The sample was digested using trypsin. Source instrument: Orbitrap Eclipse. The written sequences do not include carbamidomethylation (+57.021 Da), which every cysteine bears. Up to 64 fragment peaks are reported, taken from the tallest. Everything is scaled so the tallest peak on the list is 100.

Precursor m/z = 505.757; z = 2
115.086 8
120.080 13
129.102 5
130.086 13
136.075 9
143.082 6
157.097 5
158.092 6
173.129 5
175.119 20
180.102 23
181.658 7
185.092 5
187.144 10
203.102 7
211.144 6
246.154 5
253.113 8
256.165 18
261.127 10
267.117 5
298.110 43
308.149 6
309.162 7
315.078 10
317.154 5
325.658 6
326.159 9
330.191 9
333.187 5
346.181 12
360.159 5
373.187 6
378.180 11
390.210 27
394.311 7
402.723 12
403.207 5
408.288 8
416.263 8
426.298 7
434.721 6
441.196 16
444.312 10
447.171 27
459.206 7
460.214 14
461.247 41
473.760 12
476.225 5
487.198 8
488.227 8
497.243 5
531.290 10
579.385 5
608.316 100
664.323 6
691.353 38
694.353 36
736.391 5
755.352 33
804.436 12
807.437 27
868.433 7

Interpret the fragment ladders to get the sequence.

For precursor m/z 505.757 and charge 2+: neutral mass 1009.499 Da.

From a start of water plus a proton (19.018), the y ions read from the C-terminal end:
y1 175.119: +156.101 = R
y2 246.154: +71.035 = A
y3 333.187: +87.033 = S
y4 390.210: +57.023 = G
y5 461.247: +71.037 = A
y6 608.316: +147.069 = F
y7 755.352: +147.036 = M(+15.99)
y8 868.433: +113.081 = L/I
What is left from the last y ion to MH+: 142.07 = a gap consistent with A + A

b series, read from the N-terminus, starting from a proton (1.007):
b2 143.082: +142.075 = a gap consistent with A + A
b3 256.165: +113.083 = L/I

The steps fix {142.075}LM(+15.99)FAGSAR, where a mass stands for residues that they leave open. L stands for leucine or isoleucine, which have the same mass.

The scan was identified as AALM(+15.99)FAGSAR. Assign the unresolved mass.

The gap of 142.075 is AA, calculated 142.074.
Peptide mass: 1009.502 Da (calculated).

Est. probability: 99%
Peak labels: 175.119 is y(1), 246.154 is y(2), 333.187 is y(3), 390.210 is y(4), 461.247 is y(5), 608.316 is y(6), 755.352 is y(7), 378.180 is y(7)^2, 868.433 is y(8), 434.721 is y(8)^2, 143.082 is b(2), 256.165 is b(3), 158.092 is y(1)-NH3, 373.187 is y(4)-NH3, 691.353 is y(7)-CH4SO, 346.181 is y(7)-CH4SO^2, 804.436 is y(8)-CH4SO, 402.723 is y(8)-CH4SO^2, 115.086 is a(2), 473.760 is prec-CH4SO^2, 497.243 is prec-NH3^2, 120.080 is immonium F